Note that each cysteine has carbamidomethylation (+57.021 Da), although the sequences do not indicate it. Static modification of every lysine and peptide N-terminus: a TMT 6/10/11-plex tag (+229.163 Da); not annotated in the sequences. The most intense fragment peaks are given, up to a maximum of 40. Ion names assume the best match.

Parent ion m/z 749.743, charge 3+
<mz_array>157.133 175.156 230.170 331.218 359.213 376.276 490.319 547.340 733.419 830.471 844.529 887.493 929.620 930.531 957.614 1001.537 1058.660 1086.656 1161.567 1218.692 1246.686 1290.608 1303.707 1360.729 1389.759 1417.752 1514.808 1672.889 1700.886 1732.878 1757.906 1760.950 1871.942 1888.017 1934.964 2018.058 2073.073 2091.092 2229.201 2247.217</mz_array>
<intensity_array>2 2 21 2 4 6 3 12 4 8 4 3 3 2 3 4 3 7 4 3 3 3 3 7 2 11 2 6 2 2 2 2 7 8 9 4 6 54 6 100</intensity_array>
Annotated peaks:
- 2247.22: p
- 230.17: cleaved tag
- 547.34: y(3)
- 1417.75: b(10)
- 830.47: y(5)
- 1086.66: b(6)
- 1871.94: b(14)
- 1360.73: b(9)
- 376.28: y(1)
- 1672.89: a(12)
- 1001.54: y(8)
- 1161.57: y(9)
- 844.53: b(4)
- 733.42: y(4)
- 359.21: b(1)
- 490.32: y(2)
- 1246.69: b(7)
- 957.61: b(5)
- 1058.66: a(6)
- 1303.71: b(8)
- 1218.69: a(7)
- 929.62: a(5)
- 887.49: y(6)
- 1290.61: y(10)
- 1700.89: b(12)
- 331.22: a(1)
- 1389.76: a(10)
- 1514.81: b(11)
- 1760.95: y(12)
- 1757.91: b(13)
Sequence: EGAKLECGGGPWGNK
Estimated probability: 99%
Chemical formula: C90[13C]12H162N23[15N]3O28S
Cleavages seen: 13 of 14
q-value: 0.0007

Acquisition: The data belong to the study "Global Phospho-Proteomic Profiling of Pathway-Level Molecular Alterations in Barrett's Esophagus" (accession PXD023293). Sample organism: Homo sapiens. The sample: material: esophageal biopsy; multiplexed: Barrett's esophagus, paired adjacent normal and non-Barrett's control biopsies. Enzyme used for proteolysis: trypsin. Instrument = Q Exactive HF-X. Peaks come from MaxQuant's processed lists, in which most multiply charged fragments are given as 1+.